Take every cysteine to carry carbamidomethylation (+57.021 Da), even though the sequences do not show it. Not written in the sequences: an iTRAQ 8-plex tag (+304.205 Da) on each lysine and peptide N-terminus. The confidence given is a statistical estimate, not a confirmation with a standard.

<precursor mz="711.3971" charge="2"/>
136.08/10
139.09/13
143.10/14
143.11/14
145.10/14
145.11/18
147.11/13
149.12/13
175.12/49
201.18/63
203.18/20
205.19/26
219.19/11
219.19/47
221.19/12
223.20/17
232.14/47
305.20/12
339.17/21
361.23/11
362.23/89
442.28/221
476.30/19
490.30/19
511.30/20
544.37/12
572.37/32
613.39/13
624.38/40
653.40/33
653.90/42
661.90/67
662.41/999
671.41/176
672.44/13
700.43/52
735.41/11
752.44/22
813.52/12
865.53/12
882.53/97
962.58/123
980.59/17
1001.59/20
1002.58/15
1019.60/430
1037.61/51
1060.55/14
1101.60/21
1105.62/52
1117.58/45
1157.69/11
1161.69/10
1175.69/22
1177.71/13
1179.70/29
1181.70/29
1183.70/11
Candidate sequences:
  GPLQLS[+79.9663]PLGR [0.99]
Modified residues: phosphorylation on S6; Monoisotopic mass: 1420.7746 Da; Intensity explained: 55%
Identified fragments: 175.12 y1 | 232.14 y2 | 362.23 b1 | 442.28 y4 | 511.30 y5-H3PO4 | 544.37 a3 | 572.37 b3 | 624.38 y6-H3PO4 | 662.41 parent-H3PO4(2+) | 672.44 a4 | 700.43 b4 | 752.44 y7-H3PO4 | 813.52 b5 | 865.53 y8-H3PO4 | 882.53 b6-H3PO4 | 962.58 y9-H3PO4 | 1060.55 y9

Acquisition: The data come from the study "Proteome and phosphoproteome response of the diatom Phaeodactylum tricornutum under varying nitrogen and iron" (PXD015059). The sample analysed here came from Phaeodactylum tricornutum. Sample details: material: cells; fraction: fraction 2. MS/MS acquired on LTQ Orbitrap Velos.